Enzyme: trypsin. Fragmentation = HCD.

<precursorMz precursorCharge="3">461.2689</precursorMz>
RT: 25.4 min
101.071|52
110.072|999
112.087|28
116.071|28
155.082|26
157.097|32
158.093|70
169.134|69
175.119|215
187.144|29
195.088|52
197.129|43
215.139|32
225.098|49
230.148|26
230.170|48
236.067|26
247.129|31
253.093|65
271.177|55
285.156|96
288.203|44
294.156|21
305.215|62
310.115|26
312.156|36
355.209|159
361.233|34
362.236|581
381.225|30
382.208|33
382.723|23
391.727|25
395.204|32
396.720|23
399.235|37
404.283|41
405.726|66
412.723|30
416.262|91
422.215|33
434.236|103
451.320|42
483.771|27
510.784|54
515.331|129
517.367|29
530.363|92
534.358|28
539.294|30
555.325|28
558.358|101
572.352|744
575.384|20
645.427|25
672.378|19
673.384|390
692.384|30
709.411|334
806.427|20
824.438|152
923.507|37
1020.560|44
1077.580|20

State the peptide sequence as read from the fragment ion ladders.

At charge 3+, a precursor m/z of 461.2689 gives a neutral mass of 1380.785 Da.

From the C-terminus, the y series, with water plus one proton (19.018) as its origin:
y1 175.119: +156.101 = R
y2 288.203: +113.084 = L/I
y3 416.262: +128.059 = Q
y4 515.331: +99.069 = V
y5 572.352: +57.021 = G
y6 709.411: +137.059 = H
y7 824.438: +115.027 = D
y8 923.507: +99.069 = V
y9 1020.560: +97.053 = P
Subtract the last y ion from the whole peptide (MH+): 361.23 = G with the terminal +304.21

b series | from N-terminus | start H+ (1.007):
b1 362.236: +361.229 = G with the terminal +304.21
b3 558.358: +196.122 = a gap consistent with P + V
b4 673.384: +115.026 = D

The spectrum matches [TMTpro]-GPVDHGVQIR, whose calculated mass is 1380.780 Da. The mass differences alone cannot distinguish L from I.

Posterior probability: 0.99
Fragment matches: y1 +R = 175.119, y2 +I = 288.203, y3 +Q = 416.262, y4 +V = 515.331, y5 +G = 572.352, y6 +H = 709.411, y6++ = 355.209, y7 +D = 824.438, y7++ = 412.723, y8 +V = 923.507, y9 +P = 1020.560, y9++ = 510.784, b1 +[TMTpro]-G = 362.236, b3 +PV = 558.358, b4 +D = 673.384, b5++ +H = 405.726, b6++ +G = 434.236, b7++ +V = 483.771, y1-NH3 = 158.093, y2-NH3 = 271.177, y3-NH3 = 399.235, y5-NH3 = 555.325, y6-NH3 = 692.384, y7-H2O = 806.427, b5-H2O++ = 396.720, a3 = 530.363, int GV = 157.097, int PV-CO = 169.134, int HG = 195.088, int PV = 197.129, int DH-CO = 225.098, int DH = 253.093, int GVQ = 285.156, int HGV = 294.156, int DHG = 310.115, int PVD = 312.156, int HGVQ = 422.215, immonium Q = 101.071, immonium H = 110.072, immonium R-NH3 = 112.087, whole tag = 305.215